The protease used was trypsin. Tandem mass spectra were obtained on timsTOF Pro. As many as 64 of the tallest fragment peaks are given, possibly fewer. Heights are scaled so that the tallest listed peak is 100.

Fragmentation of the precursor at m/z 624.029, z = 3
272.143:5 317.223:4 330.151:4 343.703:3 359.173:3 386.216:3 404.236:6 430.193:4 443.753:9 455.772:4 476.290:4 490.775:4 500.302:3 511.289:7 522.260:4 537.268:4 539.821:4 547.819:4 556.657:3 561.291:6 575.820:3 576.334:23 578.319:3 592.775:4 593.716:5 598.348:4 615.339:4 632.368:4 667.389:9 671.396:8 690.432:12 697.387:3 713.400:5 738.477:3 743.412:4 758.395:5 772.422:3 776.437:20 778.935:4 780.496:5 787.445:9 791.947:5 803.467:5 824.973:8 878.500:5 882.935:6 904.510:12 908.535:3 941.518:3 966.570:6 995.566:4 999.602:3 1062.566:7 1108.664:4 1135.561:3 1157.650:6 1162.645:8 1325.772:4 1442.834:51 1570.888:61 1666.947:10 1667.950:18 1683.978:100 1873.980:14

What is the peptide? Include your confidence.
  SVLQTRPLAQSLTASLGK - 99%

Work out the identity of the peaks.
[(576.334, "y6"), (904.510, "y9"), (671.396, "y13(2+)"), (1442.834, "y14"), (1570.888, "y15"), (1683.978, "y16"), (966.570, "b9"), (547.819, "b10(2+)"), (1666.947, "b16"), (443.753, "y9-H2O(2+)"), (713.400, "y14-NH3(2+)"), (511.289, "b5-H2O"), (667.389, "b6-H2O"), (824.973, "b16-H2O(2+)"), (386.216, "int(QTR)"), (1667.950, "b16 13C")]

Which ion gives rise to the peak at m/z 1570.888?
The peak at m/z 1570.888 is assigned to y15, which represents the last 15 residues (QTRPLAQSLTASLGK), charge 1+.